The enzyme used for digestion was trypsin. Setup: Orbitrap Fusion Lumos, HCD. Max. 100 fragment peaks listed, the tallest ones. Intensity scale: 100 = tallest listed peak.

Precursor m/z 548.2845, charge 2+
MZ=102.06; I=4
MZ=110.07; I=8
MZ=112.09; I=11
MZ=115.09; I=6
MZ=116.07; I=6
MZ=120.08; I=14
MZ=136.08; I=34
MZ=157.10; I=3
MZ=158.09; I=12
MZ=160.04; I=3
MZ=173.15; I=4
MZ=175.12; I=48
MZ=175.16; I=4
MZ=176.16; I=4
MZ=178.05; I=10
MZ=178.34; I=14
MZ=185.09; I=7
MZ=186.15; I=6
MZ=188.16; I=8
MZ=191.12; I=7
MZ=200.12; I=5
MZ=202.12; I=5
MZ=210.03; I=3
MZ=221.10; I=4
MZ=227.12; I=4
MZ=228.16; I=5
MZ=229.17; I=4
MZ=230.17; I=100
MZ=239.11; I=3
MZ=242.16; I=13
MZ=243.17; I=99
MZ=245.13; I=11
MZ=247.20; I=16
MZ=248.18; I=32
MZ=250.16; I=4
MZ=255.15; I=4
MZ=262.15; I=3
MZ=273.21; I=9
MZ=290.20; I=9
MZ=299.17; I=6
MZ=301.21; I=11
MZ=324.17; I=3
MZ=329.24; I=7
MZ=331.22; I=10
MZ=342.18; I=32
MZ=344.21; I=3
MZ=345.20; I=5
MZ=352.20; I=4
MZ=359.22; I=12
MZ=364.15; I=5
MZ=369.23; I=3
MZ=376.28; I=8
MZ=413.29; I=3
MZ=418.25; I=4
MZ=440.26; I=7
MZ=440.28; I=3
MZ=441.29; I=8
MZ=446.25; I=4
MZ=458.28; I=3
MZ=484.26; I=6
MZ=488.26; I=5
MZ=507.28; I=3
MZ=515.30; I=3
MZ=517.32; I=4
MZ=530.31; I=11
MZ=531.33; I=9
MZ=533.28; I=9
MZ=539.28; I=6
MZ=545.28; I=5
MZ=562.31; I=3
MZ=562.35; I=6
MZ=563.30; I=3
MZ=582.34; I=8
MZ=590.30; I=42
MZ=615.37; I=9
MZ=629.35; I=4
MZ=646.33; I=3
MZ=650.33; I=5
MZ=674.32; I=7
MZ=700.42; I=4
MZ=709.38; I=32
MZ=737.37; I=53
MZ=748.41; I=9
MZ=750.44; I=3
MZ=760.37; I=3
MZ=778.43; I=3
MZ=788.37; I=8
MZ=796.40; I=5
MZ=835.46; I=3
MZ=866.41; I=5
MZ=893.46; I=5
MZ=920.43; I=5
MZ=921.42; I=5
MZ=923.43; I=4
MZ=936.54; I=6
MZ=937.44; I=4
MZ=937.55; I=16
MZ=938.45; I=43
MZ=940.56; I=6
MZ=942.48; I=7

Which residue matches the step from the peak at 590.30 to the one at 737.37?
Measured gap 147.07 versus residue mass 147.07: a match to phenylalanine (F).

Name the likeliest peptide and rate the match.
[TMT6plex]-ESSGFPSR
Match confidence: 99%
Alternatives: -

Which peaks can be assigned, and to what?
230.17: whole tag
737.37: b(5)
175.12: y(1)
590.30: b(4)
342.18: y(3)-NH3
709.38: a(5)
120.08: Imm-F
359.22: b(1)
158.09: y(1)-NH3
245.13: y(2)-NH3
112.09: Imm-R-NH3
331.22: a(1)
533.28: b(3)
539.28: prec-H2O++
650.33: y(6)
545.28: y(5)-H2O
102.06: Imm-E
418.25: a(2)
446.25: b(2)
562.31: a(4)
563.30: y(5)
262.15: y(2)

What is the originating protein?
Hydroperoxide isomerase ALOXE3 (ALOXE3, Q9BYJ1, Homo sapiens), residues 559 to 566; the same sequence is also encoded elsewhere (other genes: 1).

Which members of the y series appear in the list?
y1, y2, y5 and y6.

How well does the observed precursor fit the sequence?
-1.4 ppm, based on a calculated m/z of 548.2852.